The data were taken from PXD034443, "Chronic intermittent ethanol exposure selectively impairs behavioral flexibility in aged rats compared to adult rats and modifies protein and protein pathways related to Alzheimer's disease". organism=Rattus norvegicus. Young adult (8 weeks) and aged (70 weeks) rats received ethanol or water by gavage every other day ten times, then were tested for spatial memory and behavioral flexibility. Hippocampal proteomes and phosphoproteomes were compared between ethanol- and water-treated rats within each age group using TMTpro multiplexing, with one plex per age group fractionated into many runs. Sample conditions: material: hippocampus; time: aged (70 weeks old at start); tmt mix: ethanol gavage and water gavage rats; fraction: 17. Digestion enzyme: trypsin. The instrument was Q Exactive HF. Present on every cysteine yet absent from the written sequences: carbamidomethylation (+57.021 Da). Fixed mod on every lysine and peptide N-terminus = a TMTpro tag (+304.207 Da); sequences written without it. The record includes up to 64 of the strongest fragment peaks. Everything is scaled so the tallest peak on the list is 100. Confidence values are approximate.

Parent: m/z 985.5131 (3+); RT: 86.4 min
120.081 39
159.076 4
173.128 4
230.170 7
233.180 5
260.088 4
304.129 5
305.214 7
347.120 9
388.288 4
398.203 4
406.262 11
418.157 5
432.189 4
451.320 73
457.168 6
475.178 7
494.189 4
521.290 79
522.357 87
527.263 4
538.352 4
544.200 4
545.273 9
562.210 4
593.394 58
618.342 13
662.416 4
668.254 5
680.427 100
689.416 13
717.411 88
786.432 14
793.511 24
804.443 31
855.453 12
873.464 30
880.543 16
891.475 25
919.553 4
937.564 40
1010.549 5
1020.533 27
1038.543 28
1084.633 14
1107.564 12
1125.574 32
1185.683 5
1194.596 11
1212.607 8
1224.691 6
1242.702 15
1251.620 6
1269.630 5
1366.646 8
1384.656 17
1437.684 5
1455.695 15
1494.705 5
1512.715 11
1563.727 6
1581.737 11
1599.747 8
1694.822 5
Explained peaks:
mz,ion
451.32,y1+
522.36,y2+
593.39,y3+
680.43,y4+
793.51,y5+
880.54,y6+
937.56,y7+
1084.63,y8+
1185.68,y9+
1242.70,y10+
406.26,b1+
521.29,b2+
618.34,b3+
717.41,b4+
804.44,b5+
891.48,b6+
1038.54,b7+
1125.57,b8+
1212.61,b9+
1269.63,b10+
1384.66,b11+
1455.70,b12+
1512.72,b13+
1599.75,b14+
662.42,y4-H2O+
919.55,y7-H2O+
1224.69,y10-H2O+
786.43,b5-H2O+
873.46,b6-H2O+
1020.53,b7-H2O+
1107.56,b8-H2O+
1194.60,b9-H2O+
1251.62,b10-H2O+
1366.65,b11-H2O+
1437.68,b12-H2O+
1494.71,b13-H2O+
1581.74,b14-H2O+
1694.82,b15-H2O+
689.42,a4+
1010.55,a7+
159.08,internal GT
260.09,internal SGD
347.12,internal SSGD
120.08,imm. F
305.21,intact tag
Proposed sequence: TDPVSSFSSGDAGSLGTFGSLSAAK [75%]; something unlisted [25%]
Precursor neutral mass: 2953.517 Da